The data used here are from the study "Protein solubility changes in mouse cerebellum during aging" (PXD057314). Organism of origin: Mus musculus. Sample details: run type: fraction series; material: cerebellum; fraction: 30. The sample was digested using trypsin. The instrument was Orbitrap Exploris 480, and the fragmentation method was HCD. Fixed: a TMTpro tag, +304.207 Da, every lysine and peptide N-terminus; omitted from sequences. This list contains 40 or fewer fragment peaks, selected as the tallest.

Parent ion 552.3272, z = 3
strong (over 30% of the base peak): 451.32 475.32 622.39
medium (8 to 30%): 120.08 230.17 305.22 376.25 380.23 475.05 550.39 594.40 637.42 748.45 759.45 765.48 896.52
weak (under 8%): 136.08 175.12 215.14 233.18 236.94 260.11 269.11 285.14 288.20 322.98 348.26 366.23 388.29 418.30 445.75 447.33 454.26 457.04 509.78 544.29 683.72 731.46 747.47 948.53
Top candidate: AVFHMQSVK [99%]
Modifications: only the fixed ones
Elemental formula: C63[13C]14H125N15[15N]4O18S
Share of listed intensity explained: 83%
Cleavages seen: 8 of 8
Organism: Mus musculus
Order taken from the database: none
Ions assigned: immonium F = 120.08, internal MQ = 260.11, internal HM = 269.11, internal FH = 285.14, tag ion = 305.22, a1+ = 348.26, b1+ = 376.25, b4++ = 380.23, b5++ = 445.75, a2+ = 447.33, y1+ = 451.32, b2+ = 475.32, b6++ = 509.78, b7-H2O++ = 544.29, y2+ = 550.39, a3+ = 594.40, b3+ = 622.39, y3+ = 637.42, a4+ = 731.46, y4-H2O+ = 747.47, y4-NH3+ = 748.45, b4+ = 759.45, y4+ = 765.48, y5+ = 896.52